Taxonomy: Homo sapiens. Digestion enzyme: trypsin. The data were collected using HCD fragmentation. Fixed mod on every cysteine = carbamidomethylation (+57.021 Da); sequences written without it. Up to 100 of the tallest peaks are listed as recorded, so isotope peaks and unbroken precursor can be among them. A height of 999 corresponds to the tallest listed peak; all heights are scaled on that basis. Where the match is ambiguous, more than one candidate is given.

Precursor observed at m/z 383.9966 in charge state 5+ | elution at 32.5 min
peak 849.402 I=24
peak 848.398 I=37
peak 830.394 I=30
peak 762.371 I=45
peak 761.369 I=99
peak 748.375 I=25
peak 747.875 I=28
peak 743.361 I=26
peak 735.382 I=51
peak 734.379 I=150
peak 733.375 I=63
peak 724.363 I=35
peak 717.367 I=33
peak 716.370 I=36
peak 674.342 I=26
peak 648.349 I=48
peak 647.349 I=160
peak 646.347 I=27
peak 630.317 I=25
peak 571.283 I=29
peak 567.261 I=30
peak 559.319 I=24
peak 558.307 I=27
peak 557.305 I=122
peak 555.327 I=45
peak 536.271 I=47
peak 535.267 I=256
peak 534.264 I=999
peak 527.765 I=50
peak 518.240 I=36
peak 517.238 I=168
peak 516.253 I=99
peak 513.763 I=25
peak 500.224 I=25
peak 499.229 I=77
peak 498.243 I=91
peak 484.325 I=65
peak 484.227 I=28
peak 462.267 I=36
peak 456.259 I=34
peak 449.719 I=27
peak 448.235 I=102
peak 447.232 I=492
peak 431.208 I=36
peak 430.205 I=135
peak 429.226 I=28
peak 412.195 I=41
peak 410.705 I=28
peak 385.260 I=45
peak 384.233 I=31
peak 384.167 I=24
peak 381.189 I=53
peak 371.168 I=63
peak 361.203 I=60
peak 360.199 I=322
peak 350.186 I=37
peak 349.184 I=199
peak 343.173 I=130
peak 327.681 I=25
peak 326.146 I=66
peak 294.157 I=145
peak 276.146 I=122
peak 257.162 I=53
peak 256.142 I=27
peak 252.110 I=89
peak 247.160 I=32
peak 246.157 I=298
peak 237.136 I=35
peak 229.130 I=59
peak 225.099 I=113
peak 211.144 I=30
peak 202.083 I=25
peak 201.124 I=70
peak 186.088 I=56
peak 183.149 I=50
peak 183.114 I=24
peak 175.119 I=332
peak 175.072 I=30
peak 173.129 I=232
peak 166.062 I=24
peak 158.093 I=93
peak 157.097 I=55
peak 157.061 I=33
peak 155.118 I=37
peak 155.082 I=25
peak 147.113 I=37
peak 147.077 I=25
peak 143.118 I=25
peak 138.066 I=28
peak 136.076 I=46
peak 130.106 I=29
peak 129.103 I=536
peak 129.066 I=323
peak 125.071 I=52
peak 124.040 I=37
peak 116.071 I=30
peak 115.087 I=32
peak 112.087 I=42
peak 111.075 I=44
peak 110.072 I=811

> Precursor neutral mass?
1914.947 Da; that is (m/z − 1.00728) times 5.

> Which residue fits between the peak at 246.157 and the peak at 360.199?
A gap of 114.042 fits asparagine (N), residue mass 114.043.

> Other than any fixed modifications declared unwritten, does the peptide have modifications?
No.

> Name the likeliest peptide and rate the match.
{"GAGVHSGERPPHSLSSNAR": "high"}

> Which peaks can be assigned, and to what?
110.072 imm H, 111.075 imm H M+1, 112.087 imm R-NH3, 129.066 b2, 129.103 GV-CO internal, 130.106 GV-CO internal M+1, 147.077 SS-CO internal, 157.061 SS-H2O internal, 157.097 GV internal, 158.093 a3, 173.129 SL-CO internal, 175.072 SS internal, 175.119 y1, 183.114 SL-H2O internal, 186.088 b3, 201.124 SL internal, 202.083 SN internal, 225.099 HS internal, 229.130 y2-NH3, 237.136 VH internal, 246.157 y2, 247.160 y2 M+1, 294.157 GVH internal, 343.173 y3-NH3, 360.199 y3, 361.203 y3 M+1, 381.189 GVHS internal, 429.226 y4-H2O, 430.205 y4-NH3, 431.208 y4-NH3 M+1, 447.232 y4, 448.235 y4 M+1, 516.253 y5-H2O, 517.238 y5-NH3, 518.240 y5-NH3 M+1, 534.264 y5, 535.267 y5 M+1, 536.271 y5 M+2, 630.317 y6-NH3, 647.349 y6, 648.349 y6 M+1, 716.370 y7-H2O, 717.367 y7-H2O M+1, 734.379 y7, 735.382 y7 M+1, 747.875 y14++, 748.375 y14++ M+1

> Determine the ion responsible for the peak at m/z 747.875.
m/z 747.875 is assigned as y14++, that is, the last 14 residues (SGERPPHSLSSNAR), charge 2+.

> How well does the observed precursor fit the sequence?
Calculated m/z 383.9955 implies an error of +3.0 ppm.

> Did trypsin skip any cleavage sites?
Count: 0.